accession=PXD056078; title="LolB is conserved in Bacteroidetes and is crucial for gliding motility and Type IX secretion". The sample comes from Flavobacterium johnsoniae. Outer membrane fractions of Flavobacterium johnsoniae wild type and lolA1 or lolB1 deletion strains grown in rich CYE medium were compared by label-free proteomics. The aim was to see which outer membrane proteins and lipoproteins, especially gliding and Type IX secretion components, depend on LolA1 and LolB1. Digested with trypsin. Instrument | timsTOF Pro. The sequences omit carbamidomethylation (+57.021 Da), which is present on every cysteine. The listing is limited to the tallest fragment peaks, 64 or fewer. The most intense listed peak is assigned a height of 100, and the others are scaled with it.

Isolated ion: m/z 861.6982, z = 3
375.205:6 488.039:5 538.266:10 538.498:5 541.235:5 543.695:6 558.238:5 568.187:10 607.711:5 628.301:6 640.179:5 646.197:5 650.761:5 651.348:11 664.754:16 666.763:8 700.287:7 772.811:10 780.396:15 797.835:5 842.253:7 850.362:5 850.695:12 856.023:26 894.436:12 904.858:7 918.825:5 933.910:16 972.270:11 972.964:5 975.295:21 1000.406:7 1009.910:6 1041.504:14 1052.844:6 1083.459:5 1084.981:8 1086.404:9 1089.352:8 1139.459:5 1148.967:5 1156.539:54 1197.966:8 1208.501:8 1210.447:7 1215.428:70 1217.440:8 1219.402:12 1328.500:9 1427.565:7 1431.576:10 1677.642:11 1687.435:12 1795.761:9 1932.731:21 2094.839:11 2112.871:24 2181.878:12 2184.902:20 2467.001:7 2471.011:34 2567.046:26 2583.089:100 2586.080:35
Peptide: LGDNADMAM(+15.99)IELVDFNELYNGGK + a calcium ion in place of two protons (+37.947 Da) (site open)
Estimated confidence: low, 45%
Close rivals: LGDNADM(+15.99)AMIELVDFNELYNGGK and a calcium ion in place of two protons (+37.947 Da), position not fixed by the fragments (low, 45%)
The doubt is over which residue is modified.
Protein match: Large ribosomal subunit protein bL17 (rplQ, A5FN14)
Residues: 104-126
Explained peaks for the first candidate: 375.205 = y4 | 538.266 = y5 | 651.348 = y6 | 780.396 = y7 | 894.436 = y8 | 1041.504 = y9 | 1156.539 = y10 | 628.301 = y11++ | 2112.871 = y18 | 1086.404 = b10 | 1215.428 = b11 | 1328.500 = b12 | 1427.565 = b13 | 1932.731 = b17 | 1083.459 = y19-H2O++ | 856.023 = precursor-NH3+++